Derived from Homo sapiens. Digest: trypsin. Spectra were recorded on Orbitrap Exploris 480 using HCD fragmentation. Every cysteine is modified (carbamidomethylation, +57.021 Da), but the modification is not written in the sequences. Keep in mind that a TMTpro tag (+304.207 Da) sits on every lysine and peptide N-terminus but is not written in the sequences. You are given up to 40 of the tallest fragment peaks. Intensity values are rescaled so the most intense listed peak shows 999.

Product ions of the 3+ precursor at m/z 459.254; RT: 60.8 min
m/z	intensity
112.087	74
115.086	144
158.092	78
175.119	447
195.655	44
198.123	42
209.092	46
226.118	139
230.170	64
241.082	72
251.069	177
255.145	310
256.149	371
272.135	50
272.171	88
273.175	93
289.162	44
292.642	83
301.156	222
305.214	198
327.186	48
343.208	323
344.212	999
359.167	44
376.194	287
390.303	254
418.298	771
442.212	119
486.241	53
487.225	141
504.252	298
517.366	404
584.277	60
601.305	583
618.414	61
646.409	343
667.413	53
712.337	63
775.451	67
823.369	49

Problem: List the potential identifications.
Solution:
1. IVEEPQSNR - 0.99

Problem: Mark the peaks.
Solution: 112.087 = Imm-R-NH3 | 158.092 = y1-NH3 | 175.119 = y1 | 198.123 = int. PQ-CO | 226.118 = int. PQ | 272.135 = y2-NH3 | 289.162 = y2 | 292.642 = y5-NH3++ | 301.156 = y5++ | 305.214 = intact tag | 359.167 = y3-NH3 | 376.194 = y3 | 390.303 = a1 | 418.298 = b1 | 486.241 = y4-H2O | 487.225 = y4-NH3 | 504.252 = y4 | 517.366 = b2 | 584.277 = y5-NH3 | 601.305 = y5 | 618.414 = a3 | 646.409 = b3 | 712.337 = y6-H2O | 775.451 = b4

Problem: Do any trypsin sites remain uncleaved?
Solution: Missed cleavages: none.

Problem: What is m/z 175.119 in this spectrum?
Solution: Ion: y1. m/z: 175.119. Corresponds to the last residue (R), charge 1+.

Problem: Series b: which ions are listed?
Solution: b1, b2, b3 and b4.